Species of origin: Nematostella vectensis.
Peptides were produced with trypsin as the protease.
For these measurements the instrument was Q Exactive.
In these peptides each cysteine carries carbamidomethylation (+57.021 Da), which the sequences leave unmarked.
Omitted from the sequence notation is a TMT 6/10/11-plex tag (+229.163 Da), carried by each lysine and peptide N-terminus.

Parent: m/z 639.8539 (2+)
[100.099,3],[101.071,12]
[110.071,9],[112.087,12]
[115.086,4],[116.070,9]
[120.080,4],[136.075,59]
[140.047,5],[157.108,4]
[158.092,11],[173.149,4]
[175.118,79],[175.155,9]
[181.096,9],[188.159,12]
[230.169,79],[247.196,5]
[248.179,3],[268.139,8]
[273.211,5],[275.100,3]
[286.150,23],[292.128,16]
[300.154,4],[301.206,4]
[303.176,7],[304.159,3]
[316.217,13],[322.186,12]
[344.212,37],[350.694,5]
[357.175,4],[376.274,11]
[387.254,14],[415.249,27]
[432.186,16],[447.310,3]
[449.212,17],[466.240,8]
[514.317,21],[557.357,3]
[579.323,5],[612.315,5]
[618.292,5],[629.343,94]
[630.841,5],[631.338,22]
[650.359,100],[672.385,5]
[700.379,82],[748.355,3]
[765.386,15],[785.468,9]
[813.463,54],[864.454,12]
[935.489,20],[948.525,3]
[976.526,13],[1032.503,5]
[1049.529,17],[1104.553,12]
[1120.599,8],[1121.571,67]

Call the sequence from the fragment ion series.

The precursor m/z of 639.8539 at charge 2+ translates to a neutral mass of 1277.693 Da.

The y series is read from the C-terminus and starts from water plus a proton (19.018):
y1 175.118: +156.100 = R
y2 303.176: +128.058 = Q
y3 466.240: +163.064 = Y
y4 579.323: +113.083 = L/I
y5 650.359: +71.036 = A
y6 765.386: +115.027 = D
y7 864.454: +99.068 = V
y8 935.489: +71.035 = A
Gap between the last y ion and the whole peptide (MH+): 343.21 = N with the terminal +229.16

b fragments, read from the N-terminus, starting with one proton (1.007):
b1 344.212: +343.205 = N with the terminal +229.16
b2 415.249: +71.037 = A
b3 514.317: +99.068 = V
b4 629.343: +115.026 = D
b5 700.379: +71.036 = A
b6 813.463: +113.084 = L/I
b7 976.526: +163.063 = Y
Spacing between the final b ion and MH+ minus water: 284.16 = tentatively Q + R, order unknown

The peptide that matches is NAVDAIYQR, with a calculated mass of 1277.693 Da. The masses do not tell L from I, so that choice is not read from the ladders.

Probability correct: 99%
What each peak is: 101.071 -> Q immonium | 112.087 -> R-NH3 immonium | 136.075 -> Y immonium | 157.108 -> y1-H2O | 158.092 -> y1-NH3 | 175.118 -> y1 | 230.169 -> whole tag | 286.150 -> y2-NH3 | 292.128 -> internal YQ | 300.154 -> internal DAI | 303.176 -> y2 | 316.217 -> a1 | 344.212 -> b1 | 357.175 -> internal AVDA | 387.254 -> a2 | 415.249 -> b2 | 449.212 -> y3-NH3 | 466.240 -> y3 | 514.317 -> b3 | 579.323 -> y4 | 612.315 -> b4-NH3 | 629.343 -> b4 | 630.841 -> precursor-H2O++ | 631.338 -> precursor-NH3++ | 650.359 -> y5 | 672.385 -> a5 | 700.379 -> b5 | 748.355 -> y6-NH3 | 765.386 -> y6 | 785.468 -> a6 | 813.463 -> b6 | 864.454 -> y7 | 935.489 -> y8 | 948.525 -> a7 | 976.526 -> b7